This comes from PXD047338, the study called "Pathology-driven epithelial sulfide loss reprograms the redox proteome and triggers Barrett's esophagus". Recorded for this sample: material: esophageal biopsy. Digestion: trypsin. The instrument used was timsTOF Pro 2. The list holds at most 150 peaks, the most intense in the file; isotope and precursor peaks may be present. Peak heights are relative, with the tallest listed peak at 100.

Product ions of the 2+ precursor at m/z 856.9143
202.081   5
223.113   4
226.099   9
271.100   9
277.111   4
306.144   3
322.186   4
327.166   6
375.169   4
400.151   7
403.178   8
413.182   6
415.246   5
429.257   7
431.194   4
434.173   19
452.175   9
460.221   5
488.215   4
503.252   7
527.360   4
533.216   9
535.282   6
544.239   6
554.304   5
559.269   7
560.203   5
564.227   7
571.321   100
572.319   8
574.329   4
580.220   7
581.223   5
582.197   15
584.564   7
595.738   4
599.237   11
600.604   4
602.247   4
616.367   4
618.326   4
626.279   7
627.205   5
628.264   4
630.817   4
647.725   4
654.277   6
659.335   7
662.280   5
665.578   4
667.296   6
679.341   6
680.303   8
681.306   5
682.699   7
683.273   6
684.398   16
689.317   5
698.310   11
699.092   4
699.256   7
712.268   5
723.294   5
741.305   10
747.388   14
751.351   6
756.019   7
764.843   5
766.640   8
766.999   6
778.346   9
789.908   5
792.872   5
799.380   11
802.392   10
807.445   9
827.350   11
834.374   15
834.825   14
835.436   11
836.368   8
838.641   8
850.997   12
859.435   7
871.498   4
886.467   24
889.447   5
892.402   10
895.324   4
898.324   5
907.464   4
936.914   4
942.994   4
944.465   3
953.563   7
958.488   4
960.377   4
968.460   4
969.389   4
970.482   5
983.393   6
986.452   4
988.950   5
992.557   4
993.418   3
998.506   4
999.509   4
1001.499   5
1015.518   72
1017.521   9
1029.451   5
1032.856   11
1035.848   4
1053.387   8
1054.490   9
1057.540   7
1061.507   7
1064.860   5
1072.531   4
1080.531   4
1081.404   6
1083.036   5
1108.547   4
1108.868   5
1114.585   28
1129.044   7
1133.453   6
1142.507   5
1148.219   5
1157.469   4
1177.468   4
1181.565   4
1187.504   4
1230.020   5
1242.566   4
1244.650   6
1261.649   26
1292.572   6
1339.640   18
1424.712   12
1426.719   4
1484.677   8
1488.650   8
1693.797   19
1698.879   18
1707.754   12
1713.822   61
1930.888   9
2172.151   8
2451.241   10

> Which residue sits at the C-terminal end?
It is lysine (K).

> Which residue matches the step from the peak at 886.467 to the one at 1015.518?
With a residue mass of 129.043, glutamate (E) matches the gap of 129.051.

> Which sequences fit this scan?
* NSSYFVEW[Oxidation]IPNNVK (good)

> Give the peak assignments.
b2	202.081
b3-H2O	271.100
b4	452.175
y5	571.321
y5 M+1	572.319
b5	599.237
b6-H2O	680.303
b6-H2O M+1	681.306
y6	684.398
b6	698.310
b7	827.350
y7	886.467
y8	1015.518
y9	1114.585
b9	1142.507
y10	1261.649
y11	1424.712